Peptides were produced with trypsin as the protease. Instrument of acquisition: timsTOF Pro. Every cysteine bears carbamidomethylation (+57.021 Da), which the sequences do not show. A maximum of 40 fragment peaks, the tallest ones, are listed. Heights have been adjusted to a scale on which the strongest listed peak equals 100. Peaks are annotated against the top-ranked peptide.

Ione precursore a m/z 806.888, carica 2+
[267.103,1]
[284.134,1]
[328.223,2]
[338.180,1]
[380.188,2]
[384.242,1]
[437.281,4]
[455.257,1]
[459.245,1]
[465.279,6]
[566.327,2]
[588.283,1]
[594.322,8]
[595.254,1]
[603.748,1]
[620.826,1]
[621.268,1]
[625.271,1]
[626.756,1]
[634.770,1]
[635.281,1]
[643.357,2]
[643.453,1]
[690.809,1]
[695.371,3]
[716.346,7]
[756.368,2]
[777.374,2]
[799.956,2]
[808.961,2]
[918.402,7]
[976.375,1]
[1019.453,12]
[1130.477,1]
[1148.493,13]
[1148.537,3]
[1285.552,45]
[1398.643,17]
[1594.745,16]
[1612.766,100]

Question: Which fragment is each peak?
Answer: y3 +FHR at 459.245; y4 +E at 588.283; y5 +Q at 716.346; y7 +SD at 918.402; y8 +T at 1019.453; y9 +E at 1148.493; y10 +H at 1285.552; y11 +L at 1398.643; y12^2+ +L at 756.368; b3 +TLL at 328.223; b4 +H at 465.279; b5 +E at 594.322; b6 +T at 695.371; y9-H2O at 1130.477; y10-NH3^2+ at 634.770; a5 at 566.327; precursor at 1612.766

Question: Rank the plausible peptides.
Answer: TLLHETSDQEFHR
Match confidence: 99%